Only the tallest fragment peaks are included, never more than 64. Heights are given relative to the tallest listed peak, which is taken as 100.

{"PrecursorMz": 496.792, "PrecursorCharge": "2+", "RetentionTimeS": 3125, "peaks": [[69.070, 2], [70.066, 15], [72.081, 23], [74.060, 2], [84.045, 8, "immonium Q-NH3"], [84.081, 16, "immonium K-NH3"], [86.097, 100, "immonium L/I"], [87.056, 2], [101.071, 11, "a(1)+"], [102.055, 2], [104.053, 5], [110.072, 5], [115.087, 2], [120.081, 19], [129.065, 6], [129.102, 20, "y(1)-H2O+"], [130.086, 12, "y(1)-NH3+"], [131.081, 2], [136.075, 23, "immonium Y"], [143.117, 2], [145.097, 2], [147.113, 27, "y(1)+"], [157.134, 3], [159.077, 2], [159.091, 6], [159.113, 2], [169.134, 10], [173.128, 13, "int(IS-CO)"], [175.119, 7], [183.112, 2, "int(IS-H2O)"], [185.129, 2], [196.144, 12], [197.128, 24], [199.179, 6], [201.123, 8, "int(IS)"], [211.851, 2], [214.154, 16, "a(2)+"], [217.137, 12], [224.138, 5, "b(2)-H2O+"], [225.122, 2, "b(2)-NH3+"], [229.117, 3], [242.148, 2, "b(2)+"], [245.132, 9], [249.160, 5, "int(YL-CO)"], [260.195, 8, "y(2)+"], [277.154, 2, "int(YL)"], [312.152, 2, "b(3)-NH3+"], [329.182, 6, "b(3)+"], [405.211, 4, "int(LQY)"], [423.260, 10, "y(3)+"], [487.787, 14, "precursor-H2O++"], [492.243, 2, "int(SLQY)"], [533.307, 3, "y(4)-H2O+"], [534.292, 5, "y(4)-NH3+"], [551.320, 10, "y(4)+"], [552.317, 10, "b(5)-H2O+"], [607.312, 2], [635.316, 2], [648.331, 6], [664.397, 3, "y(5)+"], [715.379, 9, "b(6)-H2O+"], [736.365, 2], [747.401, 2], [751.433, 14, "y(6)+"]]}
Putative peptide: QISLQYLK
Posterior probability: 99%
Modifications: none | Calculated mass: 991.5702 Da | Cleavages seen: 6 of 7 | Order not fixed by the main ion series: Q1-I2

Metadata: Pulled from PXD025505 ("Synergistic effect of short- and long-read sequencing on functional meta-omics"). The study compares short-read, long-read and hybrid metagenomic assemblies for gene and protein prediction. For one human fecal sample from a healthy volunteer, metatranscriptomic and metaproteomic data were used to check the metagenome-based protein predictions. The single metaproteomic run is searched against the predicted protein databases. Recorded for this sample: organism: human gut metagenome; material: feces; clinical group: healthy; extract: protein fraction from sequential DNA/RNA/protein extraction, in-gel tryptic digest. Peptides were produced with trypsin as the protease. Data were collected on Q Exactive HF.